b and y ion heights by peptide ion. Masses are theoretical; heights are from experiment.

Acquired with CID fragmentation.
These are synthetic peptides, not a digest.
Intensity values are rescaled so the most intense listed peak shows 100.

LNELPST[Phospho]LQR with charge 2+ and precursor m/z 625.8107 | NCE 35
228.134 ... 12 b2
303.178 ... 5 y2
342.657 ... 2 y5²⁺
357.177 ... 29 b3
391.184 ... 4 y6²⁺
416.262 ... 3 y3
447.726 ... 1 y7²⁺
470.261 ... 33 b4
512.247 ... 6 y8²⁺
567.314 ... 15 b5
569.269 ... 6 y9²⁺
597.276 ... 28 y4
654.346 ... 1 b6
684.308 ... 3 y5
781.360 ... 100 y6
894.444 ... 15 y7
948.444 ... 5 b8
1023.487 ... 4 y8
1076.502 ... 2 b9

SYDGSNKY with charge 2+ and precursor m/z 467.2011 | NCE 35
182.081 ... 17 y1
251.103 ... 34 b2
310.176 ... 2 y2
366.130 ... 18 b3
376.664 ... 5 b7²⁺
423.151 ... 4 b4
424.219 ... 5 y3
511.251 ... 3 y4
568.273 ... 21 y5
624.226 ... 3 b6
683.299 ... 100 y6
752.321 ... 35 b7

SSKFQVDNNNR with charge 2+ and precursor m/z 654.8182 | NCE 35
289.162 ... 6 y2
289.650 ... 3 b5²⁺
303.166 ... 7 b3
366.175 ... 2 y6²⁺
396.698 ... 3 b7²⁺
403.205 ... 3 y3
450.235 ... 37 b4
510.741 ... 11 b9²⁺
517.248 ... 66 y4
567.762 ... 88 b10²⁺
578.293 ... 16 b5
611.302 ... 15 y10²⁺
632.275 ... 66 y5
677.362 ... 30 b6
731.343 ... 80 y6
792.389 ... 37 b7
859.402 ... 100 y7
1006.470 ... 83 y8
1020.474 ... 6 b9
1134.517 ... 2 b10

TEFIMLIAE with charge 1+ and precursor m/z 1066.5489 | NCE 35
378.166 ... 2 b3
445.266 ... 1 y4
491.250 ... 2 b4
576.306 ... 4 y5
622.291 ... 8 b5
689.390 ... 8 y6
735.375 ... 49 b6
836.459 ... 5 y7
848.459 ... 100 b7
919.496 ... 65 b8
965.501 ... 1 y8